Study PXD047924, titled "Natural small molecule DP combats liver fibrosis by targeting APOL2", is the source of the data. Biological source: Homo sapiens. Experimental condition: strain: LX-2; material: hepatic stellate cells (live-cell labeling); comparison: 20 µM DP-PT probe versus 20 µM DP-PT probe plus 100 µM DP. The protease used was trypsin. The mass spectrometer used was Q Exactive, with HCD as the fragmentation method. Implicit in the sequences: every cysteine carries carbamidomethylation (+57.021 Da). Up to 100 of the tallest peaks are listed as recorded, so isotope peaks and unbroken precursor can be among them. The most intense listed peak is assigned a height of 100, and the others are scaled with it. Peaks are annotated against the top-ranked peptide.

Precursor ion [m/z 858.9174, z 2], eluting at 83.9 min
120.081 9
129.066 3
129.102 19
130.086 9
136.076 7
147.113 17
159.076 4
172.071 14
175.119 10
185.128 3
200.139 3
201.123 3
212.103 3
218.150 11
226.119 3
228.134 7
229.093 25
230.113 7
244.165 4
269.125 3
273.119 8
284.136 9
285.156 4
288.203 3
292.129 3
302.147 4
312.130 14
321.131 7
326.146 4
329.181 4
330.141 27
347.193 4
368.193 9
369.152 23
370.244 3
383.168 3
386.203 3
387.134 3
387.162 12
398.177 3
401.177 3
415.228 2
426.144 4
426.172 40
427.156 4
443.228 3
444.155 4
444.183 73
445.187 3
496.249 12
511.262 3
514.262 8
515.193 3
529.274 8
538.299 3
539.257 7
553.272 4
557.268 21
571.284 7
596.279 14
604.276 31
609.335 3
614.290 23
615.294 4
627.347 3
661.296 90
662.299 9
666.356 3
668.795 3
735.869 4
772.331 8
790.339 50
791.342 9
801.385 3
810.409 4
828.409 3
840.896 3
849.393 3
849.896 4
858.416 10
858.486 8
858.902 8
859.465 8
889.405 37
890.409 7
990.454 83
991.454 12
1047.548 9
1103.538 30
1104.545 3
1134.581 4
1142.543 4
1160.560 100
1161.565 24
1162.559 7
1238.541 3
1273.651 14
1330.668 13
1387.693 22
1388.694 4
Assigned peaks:
m/z 129.07: internal AG
m/z 129.10: y_1-H2O
m/z 130.09: y_1-NH3
m/z 147.11: y_1
m/z 159.08: internal GT
m/z 172.07: b_2
m/z 200.14: y_2-H2O
m/z 201.12: y_2-NH3
m/z 212.10: internal AGT-H2O
m/z 218.15: y_2
m/z 228.13: internal GGL
m/z 229.09: b_3
m/z 230.11: internal AGT
m/z 273.12: internal GTGG
m/z 285.16: internal GGLG
m/z 302.15: a_4
m/z 312.13: b_4-H2O
m/z 329.18: y_3-H2O
m/z 330.14: b_4
m/z 347.19: y_3
m/z 369.15: b_5-H2O
m/z 387.13: internal PCE
m/z 387.16: b_5
m/z 426.17: b_6-H2O
m/z 444.16: internal EGPC
m/z 444.18: b_6
m/z 445.19: b_6+i
m/z 529.27: a_7
m/z 539.26: b_7-H2O
m/z 557.27: b_7
m/z 596.28: b_8-H2O
m/z 604.28: y_5
m/z 614.29: b_8
m/z 615.29: b_8+i
m/z 661.30: y_6
m/z 662.30: y_6+i
m/z 735.87: y_15-H2O^2
m/z 772.33: y_7-H2O
m/z 790.34: y_7
m/z 791.34: y_7+i
m/z 810.41: b_10-H2O
m/z 889.41: y_8
m/z 890.41: y_8+i
m/z 990.45: y_9
m/z 991.45: y_9+i
m/z 1103.54: y_10
m/z 1104.55: y_10+i
m/z 1142.54: y_11-H2O
m/z 1160.56: y_11
m/z 1161.57: y_11+i
m/z 1162.56: y_11+2i
m/z 1273.65: y_12
m/z 1330.67: y_13
m/z 1387.69: y_14
m/z 1388.69: y_14+i
Putative IDs:
  [Carbamyl]-GAGTGGLGLTVEGPCEAK	leaning